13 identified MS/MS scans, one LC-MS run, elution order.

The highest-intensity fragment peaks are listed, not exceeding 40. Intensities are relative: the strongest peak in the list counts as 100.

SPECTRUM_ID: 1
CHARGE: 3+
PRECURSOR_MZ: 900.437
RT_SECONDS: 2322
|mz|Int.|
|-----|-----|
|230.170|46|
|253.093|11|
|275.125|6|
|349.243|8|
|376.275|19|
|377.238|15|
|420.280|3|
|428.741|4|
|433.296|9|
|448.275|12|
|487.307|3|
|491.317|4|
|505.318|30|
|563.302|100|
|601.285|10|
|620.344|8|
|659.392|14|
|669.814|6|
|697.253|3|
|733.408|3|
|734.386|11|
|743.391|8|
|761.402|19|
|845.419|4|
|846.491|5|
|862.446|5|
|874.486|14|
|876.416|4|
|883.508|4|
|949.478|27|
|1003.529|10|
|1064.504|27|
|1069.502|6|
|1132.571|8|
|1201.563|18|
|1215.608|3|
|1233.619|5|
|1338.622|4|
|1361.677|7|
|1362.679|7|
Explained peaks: 230.170 [whole tag], 253.093 [internal-HD], 275.125 [internal-HH], 349.243 [a1], 376.275 [y1], 377.238 [b1], 420.280 [a2], 448.275 [b2], 487.307 [y2-H2O], 505.318 [y2], 563.302 [b3], 601.285 [y8^2], 620.344 [y3], 669.814 [y9^2], 733.408 [a5], 734.386 [y4], 743.391 [b5-H2O], 761.402 [b5], 845.419 [y5-NH3], 846.491 [a6], 862.446 [y5], 874.486 [b6], 949.478 [y6], 1003.529 [b7], 1064.504 [y7], 1132.571 [b8], 1201.563 [y8], 1215.608 [b9-H2O], 1233.619 [b9], 1338.622 [y9], 1361.677 [b10], 1362.679 [b10 M+1]
Rank 1: [+229.1629]-FADPTIEETQHHDSQNDEK[+229.1629] (confidence 99%)

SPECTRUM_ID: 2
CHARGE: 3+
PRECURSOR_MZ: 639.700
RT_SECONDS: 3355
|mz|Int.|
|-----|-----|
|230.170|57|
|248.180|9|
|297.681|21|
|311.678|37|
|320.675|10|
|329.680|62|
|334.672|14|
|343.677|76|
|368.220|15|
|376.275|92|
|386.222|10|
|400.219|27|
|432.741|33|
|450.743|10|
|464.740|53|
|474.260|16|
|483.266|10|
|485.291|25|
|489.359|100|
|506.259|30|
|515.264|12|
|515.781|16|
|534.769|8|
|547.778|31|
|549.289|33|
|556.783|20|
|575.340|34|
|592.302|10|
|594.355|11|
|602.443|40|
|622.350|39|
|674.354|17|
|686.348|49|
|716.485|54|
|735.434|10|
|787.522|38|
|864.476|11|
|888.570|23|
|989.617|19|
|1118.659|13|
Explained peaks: 230.170 [whole tag], 334.672 [b4-H2O^2], 343.677 [b4^2], 376.275 [y1], 400.219 [b5^2], 464.740 [b6^2], 485.291 [b3-CH4SO], 489.359 [y2], 506.259 [b7-H2O^2], 515.264 [b7^2], 549.289 [b3], 556.783 [b8-H2O^2], 592.302 [b9-H2O^2], 602.443 [y3], 622.350 [b4-CH4SO], 686.348 [b4], 716.485 [y4], 735.434 [y11^2], 787.522 [y5], 864.476 [b6-CH4SO], 888.570 [y6], 989.617 [y7], 1118.659 [y8]
Rank 1: [+229.1629]-M[+15.9949]ATHLETTANLLK[+229.1629] (confidence 99%)

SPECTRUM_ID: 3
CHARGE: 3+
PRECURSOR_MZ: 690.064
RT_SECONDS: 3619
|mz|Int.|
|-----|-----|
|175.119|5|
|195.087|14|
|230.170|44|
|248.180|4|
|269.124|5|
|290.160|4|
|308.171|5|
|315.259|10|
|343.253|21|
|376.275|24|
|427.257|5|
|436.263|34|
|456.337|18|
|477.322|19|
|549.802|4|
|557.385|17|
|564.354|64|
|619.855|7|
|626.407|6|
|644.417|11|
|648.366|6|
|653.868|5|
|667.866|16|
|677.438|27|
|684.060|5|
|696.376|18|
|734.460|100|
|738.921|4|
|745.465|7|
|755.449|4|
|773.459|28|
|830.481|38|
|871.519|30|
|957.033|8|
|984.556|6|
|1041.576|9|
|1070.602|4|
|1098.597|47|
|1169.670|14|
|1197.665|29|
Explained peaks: 195.087 [internal-HG], 230.170 [whole tag], 269.124 [internal-GPGG], 308.171 [internal-HGI], 315.259 [a1], 343.253 [b1], 376.275 [y1], 427.257 [y6-H2O^2], 436.263 [y6^2], 456.337 [b2], 477.322 [y2], 557.385 [b3], 564.354 [y3], 619.855 [y11^2], 626.407 [b4-H2O], 644.417 [b4], 648.366 [y12^2], 667.866 [b12^2], 677.438 [y4], 684.060 [precursor-H2O^3], 696.376 [b13^2], 734.460 [y5], 745.465 [a5], 755.449 [b5-H2O], 773.459 [b5], 830.481 [b6], 871.519 [y6], 984.556 [b8], 1041.576 [b9], 1070.602 [a10], 1098.597 [b10], 1169.670 [a11], 1197.665 [b11]
Rank 1: [+229.1629]-LLTSEGPGGGVHGISTK[+229.1629] (confidence 99%)

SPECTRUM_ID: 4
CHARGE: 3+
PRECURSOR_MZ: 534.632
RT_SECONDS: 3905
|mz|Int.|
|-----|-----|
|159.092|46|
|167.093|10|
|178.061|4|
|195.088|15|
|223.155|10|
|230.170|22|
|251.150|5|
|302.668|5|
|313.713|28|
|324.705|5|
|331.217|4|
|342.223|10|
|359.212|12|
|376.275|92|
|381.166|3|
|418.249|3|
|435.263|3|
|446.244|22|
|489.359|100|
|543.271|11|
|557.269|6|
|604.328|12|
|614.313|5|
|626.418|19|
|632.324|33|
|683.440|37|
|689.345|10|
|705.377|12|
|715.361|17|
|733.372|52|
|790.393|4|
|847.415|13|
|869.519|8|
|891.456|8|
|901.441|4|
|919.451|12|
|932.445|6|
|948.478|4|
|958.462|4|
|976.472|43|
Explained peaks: 159.092 [immonium W], 167.093 [internal-GH-CO], 195.088 [internal-GH], 223.155 [internal-HI-CO], 230.170 [whole tag], 251.150 [internal-HI], 313.713 [y3^2], 331.217 [a1], 342.223 [y4^2], 359.212 [b1], 376.275 [y1], 381.166 [internal-WGH], 418.249 [a2], 435.263 [y5^2], 446.244 [b2], 489.359 [y2], 557.269 [b7^2], 604.328 [a3], 614.313 [b3-H2O], 626.418 [y3], 632.324 [b3], 683.440 [y4], 705.377 [a4], 715.361 [b4-H2O], 733.372 [b4], 869.519 [y5], 891.456 [a5], 901.441 [b5-H2O], 919.451 [b5], 948.478 [a6], 958.462 [b6-H2O], 976.472 [b6]
Rank 1: [+229.1629]-ESWTWGHIK[+229.1629] (confidence 99%)

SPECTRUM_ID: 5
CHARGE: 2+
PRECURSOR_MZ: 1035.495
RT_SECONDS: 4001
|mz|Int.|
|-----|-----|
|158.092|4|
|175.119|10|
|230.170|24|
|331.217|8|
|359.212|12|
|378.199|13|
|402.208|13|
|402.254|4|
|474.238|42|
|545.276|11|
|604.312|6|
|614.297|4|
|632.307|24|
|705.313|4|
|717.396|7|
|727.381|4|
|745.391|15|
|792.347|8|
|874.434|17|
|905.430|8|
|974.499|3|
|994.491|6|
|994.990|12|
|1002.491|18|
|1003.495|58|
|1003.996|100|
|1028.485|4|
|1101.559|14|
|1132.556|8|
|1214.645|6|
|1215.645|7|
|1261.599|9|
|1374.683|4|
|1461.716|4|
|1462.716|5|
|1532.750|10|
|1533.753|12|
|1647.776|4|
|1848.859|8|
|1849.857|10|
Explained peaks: 158.092 [y1-NH3], 175.119 [y1], 230.170 [whole tag], 331.217 [a1], 359.212 [b1], 402.208 [y4-CH4SO], 474.238 [b2], 545.276 [b3], 604.312 [a4], 614.297 [b4-H2O], 632.307 [b4], 705.313 [y7-CH4SO], 717.396 [a5], 727.381 [b5-H2O], 745.391 [b5], 792.347 [y8-CH4SO], 874.434 [b6], 905.430 [y9-CH4SO], 974.499 [a7], 1002.491 [b7], 1003.495 [precursor-CH4SO^2], 1003.996 [precursor-CH4SO^2 M+1], 1101.559 [b8], 1132.556 [y11-CH4SO], 1214.645 [b9], 1215.645 [b9 M+1], 1261.599 [y12-CH4SO], 1374.683 [y13-CH4SO], 1461.716 [y14-CH4SO], 1462.716 [y14-CH4SO M+1], 1532.750 [y15-CH4SO], 1533.753 [y15-CH4SO M+1], 1647.776 [y16-CH4SO]
Rank 1: [+229.1629]-EDASIEQVLSSSESGM[+15.9949]R (confidence 99%)

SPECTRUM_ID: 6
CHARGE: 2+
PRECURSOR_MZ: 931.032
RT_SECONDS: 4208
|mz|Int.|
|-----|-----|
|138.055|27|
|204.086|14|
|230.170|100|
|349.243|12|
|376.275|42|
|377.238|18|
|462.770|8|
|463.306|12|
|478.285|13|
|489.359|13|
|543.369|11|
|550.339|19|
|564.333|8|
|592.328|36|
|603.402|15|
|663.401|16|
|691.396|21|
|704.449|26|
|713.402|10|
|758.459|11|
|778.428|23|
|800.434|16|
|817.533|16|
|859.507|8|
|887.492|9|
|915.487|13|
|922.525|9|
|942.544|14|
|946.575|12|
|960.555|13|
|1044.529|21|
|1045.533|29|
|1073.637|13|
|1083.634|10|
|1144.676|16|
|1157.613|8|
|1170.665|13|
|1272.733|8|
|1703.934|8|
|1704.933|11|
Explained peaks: 230.170 [whole tag], 349.243 [a1], 376.275 [y1], 377.238 [b1], 478.285 [b2], 489.359 [y2], 564.333 [a3], 592.328 [b3], 603.402 [y3], 663.401 [a4], 691.396 [b4], 704.449 [y4], 778.428 [b5], 817.533 [y5], 887.492 [a6], 915.487 [b6], 922.525 [precursor-NH3^2], 946.575 [y6], 1044.529 [b7], 1083.634 [y7], 1157.613 [b8], 1170.665 [y8]
Rank 1: [+229.1629]-FTNVSHEITNLK[+229.1629] (confidence 99%)

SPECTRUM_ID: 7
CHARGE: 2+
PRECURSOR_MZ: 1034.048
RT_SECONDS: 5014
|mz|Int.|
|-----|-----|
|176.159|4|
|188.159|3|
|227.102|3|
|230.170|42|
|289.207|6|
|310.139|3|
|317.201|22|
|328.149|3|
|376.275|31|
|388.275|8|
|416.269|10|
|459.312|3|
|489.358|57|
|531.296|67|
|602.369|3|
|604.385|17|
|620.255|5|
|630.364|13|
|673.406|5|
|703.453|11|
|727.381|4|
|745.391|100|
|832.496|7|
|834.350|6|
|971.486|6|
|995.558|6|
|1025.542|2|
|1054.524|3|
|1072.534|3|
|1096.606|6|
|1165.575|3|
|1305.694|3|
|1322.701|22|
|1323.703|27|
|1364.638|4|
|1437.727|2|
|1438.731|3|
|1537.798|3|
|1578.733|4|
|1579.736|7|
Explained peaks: 227.102 [internal-PE], 230.170 [whole tag], 289.207 [a1], 310.139 [internal-PET-H2O], 317.201 [b1], 328.149 [internal-PET], 376.275 [y1], 388.275 [a2], 416.269 [b2], 489.358 [y2], 531.296 [b3], 602.369 [a4], 604.385 [y3], 620.255 [internal-PETYE], 630.364 [b4], 703.453 [y4], 727.381 [b5-H2O], 745.391 [b5], 832.496 [y5], 971.486 [b7], 995.558 [y6], 1025.542 [precursor-NH3^2], 1054.524 [b8-H2O], 1072.534 [b8], 1096.606 [y7], 1322.701 [y9], 1323.703 [y9 M+1], 1364.638 [b10], 1437.727 [y10], 1438.731 [y10 M+1], 1578.733 [b12], 1579.736 [b12 M+1]
Rank 1: [+229.1629]-SVDVDPETYEVDIK[+229.1629] (confidence 99%)

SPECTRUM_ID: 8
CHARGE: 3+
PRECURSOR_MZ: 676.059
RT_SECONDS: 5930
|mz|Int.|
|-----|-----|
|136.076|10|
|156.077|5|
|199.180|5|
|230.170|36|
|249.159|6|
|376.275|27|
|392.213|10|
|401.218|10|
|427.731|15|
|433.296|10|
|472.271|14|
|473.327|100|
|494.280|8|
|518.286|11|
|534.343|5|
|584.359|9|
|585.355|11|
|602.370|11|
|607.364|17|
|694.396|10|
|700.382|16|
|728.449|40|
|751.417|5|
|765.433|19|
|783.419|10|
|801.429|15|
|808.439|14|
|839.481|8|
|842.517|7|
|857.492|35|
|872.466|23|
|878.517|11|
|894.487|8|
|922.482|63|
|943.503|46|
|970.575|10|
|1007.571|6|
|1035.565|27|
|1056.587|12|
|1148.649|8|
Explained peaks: 136.076 [immonium Y], 230.170 [whole tag], 376.275 [y1], 473.327 [y2], 494.280 [b2], 584.359 [y3-H2O], 602.370 [y3], 607.364 [b3], 694.396 [b4], 751.417 [b5], 765.433 [y4], 808.439 [b6], 878.517 [y5], 894.487 [a7], 922.482 [b7], 1007.571 [a8], 1035.565 [b8], 1148.649 [b9]
Rank 1: [+229.1629]-YTISGGNLIIYEPK[+229.1629] (confidence 99%)

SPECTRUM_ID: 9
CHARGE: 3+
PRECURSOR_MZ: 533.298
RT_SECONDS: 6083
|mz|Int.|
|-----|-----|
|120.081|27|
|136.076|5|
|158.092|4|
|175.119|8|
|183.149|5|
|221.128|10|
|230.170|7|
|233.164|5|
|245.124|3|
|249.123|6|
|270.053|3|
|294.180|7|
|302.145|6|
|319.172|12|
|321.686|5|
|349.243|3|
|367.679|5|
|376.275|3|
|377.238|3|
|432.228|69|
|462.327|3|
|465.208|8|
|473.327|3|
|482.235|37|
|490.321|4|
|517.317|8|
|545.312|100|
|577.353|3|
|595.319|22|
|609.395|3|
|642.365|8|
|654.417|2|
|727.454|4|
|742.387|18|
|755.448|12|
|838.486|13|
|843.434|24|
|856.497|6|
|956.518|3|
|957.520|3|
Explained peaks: 120.081 [immonium F], 136.076 [immonium Y], 158.092 [y1-NH3], 175.119 [y1], 221.128 [internal-TF-CO], 230.170 [whole tag], 245.124 [y2-NH3], 249.123 [internal-TF], 302.145 [y3-NH3], 319.172 [y3], 432.228 [b2], 465.208 [y4-NH3], 482.235 [y4], 517.317 [a3], 545.312 [b3], 595.319 [y5], 642.365 [b4], 727.454 [a5], 742.387 [y6], 755.448 [b5], 838.486 [b6-H2O], 843.434 [y7], 856.497 [b6], 956.518 [y8], 957.520 [y8 M+1]
Rank 1: [+229.1629]-SDIPITFIYGSR (confidence 99%)

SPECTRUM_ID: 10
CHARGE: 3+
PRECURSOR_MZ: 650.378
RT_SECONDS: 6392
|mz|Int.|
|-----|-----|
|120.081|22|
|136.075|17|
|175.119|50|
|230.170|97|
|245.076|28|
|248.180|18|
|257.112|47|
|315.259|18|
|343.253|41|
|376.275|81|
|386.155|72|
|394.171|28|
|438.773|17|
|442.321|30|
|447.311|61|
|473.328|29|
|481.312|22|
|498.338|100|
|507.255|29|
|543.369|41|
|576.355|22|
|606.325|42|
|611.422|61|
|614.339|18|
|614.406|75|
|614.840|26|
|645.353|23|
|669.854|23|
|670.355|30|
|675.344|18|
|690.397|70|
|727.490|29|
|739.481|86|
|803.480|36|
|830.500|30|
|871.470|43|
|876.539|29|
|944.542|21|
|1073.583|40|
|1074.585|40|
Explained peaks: 175.119 [y1], 230.170 [whole tag], 315.259 [a1], 343.253 [b1], 438.773 [y7^2], 442.321 [b2], 481.312 [y4-NH3], 498.338 [y4], 543.369 [b3], 611.422 [y5], 614.406 [b4], 669.854 [b10^2], 670.355 [b10^2 M+1], 727.490 [b5], 739.481 [y6], 830.500 [b6], 876.539 [y7], 944.542 [b7], 1073.583 [b8], 1074.585 [b8 M+1]
Rank 1: [+229.1629]-LVTALCNEHQIPLIR (confidence 90%)

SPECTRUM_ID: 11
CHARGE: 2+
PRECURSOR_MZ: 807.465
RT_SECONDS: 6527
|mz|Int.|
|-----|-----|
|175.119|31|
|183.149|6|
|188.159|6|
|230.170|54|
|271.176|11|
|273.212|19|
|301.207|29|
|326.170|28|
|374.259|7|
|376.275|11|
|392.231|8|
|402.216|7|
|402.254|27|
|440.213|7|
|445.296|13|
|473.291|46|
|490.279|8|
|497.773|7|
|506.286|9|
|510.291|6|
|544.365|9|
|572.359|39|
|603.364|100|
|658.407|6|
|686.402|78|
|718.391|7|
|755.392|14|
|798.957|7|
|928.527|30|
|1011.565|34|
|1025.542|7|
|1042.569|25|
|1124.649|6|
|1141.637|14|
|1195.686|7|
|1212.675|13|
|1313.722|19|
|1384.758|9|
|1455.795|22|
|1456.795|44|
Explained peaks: 175.119 [y1], 230.170 [whole tag], 271.176 [y2-NH3], 273.212 [a1], 301.207 [b1], 326.170 [internal-PID], 374.259 [a2], 402.216 [y3-NH3], 402.254 [b2], 440.213 [internal-NPID], 445.296 [a3], 473.291 [b3], 490.279 [y4], 510.291 [internal-PIDLA], 544.365 [a4], 572.359 [b4], 603.364 [y5], 658.407 [a5], 686.402 [b5], 718.391 [y6], 798.957 [precursor-NH3^2], 928.527 [y8], 1011.565 [b8], 1025.542 [y9-NH3], 1042.569 [y9], 1124.649 [b9], 1141.637 [y10], 1195.686 [b10], 1212.675 [y11], 1313.722 [y12]
Rank 1: [+229.1629]-ATAVNPIDLAMLR (confidence 99%)

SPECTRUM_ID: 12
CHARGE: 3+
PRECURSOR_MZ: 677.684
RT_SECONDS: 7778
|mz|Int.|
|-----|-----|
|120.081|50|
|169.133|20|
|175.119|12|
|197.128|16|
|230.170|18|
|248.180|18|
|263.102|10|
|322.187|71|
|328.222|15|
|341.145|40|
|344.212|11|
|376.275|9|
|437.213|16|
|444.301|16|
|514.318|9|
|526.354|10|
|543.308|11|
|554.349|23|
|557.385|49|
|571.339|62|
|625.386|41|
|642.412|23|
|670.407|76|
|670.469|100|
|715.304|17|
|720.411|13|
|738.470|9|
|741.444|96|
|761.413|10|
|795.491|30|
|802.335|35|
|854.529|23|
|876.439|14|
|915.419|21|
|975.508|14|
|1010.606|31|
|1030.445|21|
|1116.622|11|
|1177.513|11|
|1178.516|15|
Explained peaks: 120.081 [immonium F], 175.119 [y1], 230.170 [whole tag], 263.102 [internal-FD], 322.187 [y2], 344.212 [b1], 437.213 [y3], 514.318 [b3], 571.339 [b4], 642.412 [a5], 670.407 [b5], 715.304 [y5], 741.444 [b6], 802.335 [y6], 854.529 [b7], 915.419 [y7], 1030.445 [y8], 1116.622 [b9], 1177.513 [y9], 1178.516 [y9 M+1]
Rank 1: [+229.1629]-NLGGVALFDLSYDDFR (confidence 99%)

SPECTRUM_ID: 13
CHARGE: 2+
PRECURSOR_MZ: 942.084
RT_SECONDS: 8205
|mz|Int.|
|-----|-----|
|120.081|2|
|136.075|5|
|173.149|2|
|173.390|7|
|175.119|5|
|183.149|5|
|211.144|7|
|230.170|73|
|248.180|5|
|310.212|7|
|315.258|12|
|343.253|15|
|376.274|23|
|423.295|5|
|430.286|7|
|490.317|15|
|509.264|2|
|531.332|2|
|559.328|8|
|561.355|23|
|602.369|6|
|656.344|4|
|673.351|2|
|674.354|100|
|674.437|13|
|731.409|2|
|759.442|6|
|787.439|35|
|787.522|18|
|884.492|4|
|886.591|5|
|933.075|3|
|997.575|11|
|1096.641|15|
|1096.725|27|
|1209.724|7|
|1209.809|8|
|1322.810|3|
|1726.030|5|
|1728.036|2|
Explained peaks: 183.149 [internal-IP-CO], 211.144 [internal-IP], 230.170 [whole tag], 310.212 [internal-PLV], 315.258 [a1], 343.253 [b1], 376.274 [y1], 423.295 [internal-IPLV], 430.286 [b2], 490.317 [y2], 531.332 [a3], 559.328 [b3], 561.355 [y3], 656.344 [b4-H2O], 674.354 [b4], 674.437 [y4], 759.442 [a5], 787.439 [b5], 787.522 [y5], 884.492 [b6], 886.591 [y6], 933.075 [precursor-H2O^2], 997.575 [b7], 1096.641 [b8], 1096.725 [y8], 1209.724 [b9], 1209.809 [y9], 1322.810 [b10]
Rank 1: [+229.1629]-LSEDIPLVLIANK[+229.1629] (confidence 99%)

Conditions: Organism: Drosophila melanogaster. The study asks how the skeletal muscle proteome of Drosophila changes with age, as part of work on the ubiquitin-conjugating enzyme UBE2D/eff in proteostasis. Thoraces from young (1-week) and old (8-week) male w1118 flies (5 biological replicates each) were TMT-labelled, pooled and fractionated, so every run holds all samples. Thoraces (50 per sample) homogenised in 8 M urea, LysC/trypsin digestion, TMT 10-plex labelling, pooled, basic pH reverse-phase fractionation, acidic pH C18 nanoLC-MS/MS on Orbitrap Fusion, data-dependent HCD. Conditions of this sample: run type: fraction series; strain: w1118; material: thorax (skeletal muscle), male; mixed conditions: age 1 week and 8 weeks; fraction: 1. Proteolysis was carried out with trypsin. MS instrument: Orbitrap Fusion | fragmentation: HCD.